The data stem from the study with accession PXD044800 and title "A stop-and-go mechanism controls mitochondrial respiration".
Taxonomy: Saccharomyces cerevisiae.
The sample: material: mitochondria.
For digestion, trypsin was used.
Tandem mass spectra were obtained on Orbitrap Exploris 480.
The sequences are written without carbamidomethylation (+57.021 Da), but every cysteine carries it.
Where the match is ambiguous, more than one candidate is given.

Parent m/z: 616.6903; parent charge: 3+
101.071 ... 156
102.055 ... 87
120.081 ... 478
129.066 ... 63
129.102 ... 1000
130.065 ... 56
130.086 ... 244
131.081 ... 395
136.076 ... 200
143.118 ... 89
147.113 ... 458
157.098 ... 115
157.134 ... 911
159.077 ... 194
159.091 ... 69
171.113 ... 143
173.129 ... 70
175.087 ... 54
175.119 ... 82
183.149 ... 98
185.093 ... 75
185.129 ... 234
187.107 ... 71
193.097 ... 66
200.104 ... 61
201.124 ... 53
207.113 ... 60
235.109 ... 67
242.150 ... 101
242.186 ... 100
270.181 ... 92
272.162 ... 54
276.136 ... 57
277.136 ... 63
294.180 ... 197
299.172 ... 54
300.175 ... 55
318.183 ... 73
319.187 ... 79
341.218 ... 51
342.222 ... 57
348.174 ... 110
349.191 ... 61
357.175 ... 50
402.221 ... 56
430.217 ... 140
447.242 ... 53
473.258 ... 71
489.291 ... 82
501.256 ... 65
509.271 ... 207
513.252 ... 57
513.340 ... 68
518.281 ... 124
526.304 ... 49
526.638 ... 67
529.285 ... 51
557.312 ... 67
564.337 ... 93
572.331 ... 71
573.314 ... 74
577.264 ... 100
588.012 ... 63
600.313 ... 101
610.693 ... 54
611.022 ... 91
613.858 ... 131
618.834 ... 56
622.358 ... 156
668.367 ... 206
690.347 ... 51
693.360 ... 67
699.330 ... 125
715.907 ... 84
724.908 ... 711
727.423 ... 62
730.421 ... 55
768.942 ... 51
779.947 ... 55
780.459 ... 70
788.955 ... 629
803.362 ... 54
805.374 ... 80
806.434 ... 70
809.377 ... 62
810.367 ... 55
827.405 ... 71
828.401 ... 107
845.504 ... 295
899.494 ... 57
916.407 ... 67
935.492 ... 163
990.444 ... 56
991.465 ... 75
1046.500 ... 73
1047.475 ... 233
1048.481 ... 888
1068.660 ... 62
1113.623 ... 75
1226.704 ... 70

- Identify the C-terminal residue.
  Lysine, i.e. K.

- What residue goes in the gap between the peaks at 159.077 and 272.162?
  Gap 113.085: leucine or isoleucine (L/I), residue mass 113.084.

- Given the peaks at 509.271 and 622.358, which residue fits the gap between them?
  The distance between the peaks is 113.087, which fits the residue mass of leucine or isoleucine (L/I), 113.084.

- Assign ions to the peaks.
  102.055 [imm(E)], 120.081 [imm(F)], 129.102 [y1-H2O], 130.086 [y1-NH3], 131.081 [a2], 147.113 [y1], 159.077 [b2], 272.162 [b3], 294.180 [y2], 341.218 [int LLGG], 509.271 [y5], 513.340 [b5], 526.304 [y14+++], 526.638 [y14+++ iso1], 557.312 [b10++], 610.693 [parent-H2O+++], 611.022 [parent-NH3+++], 613.858 [b11++], 618.834 [y11++], 622.358 [y6], 668.367 [y12++], 715.907 [y13-H2O++], 724.908 [y13++], 727.423 [b14++], 768.942 [b15-H2O++], 779.947 [y14-H2O++], 788.955 [y14++], 845.504 [y15++], 1113.623 [b10], 1226.704 [b11]

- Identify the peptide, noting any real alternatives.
  - SALKLVRESELLGGTFK	firm, 99%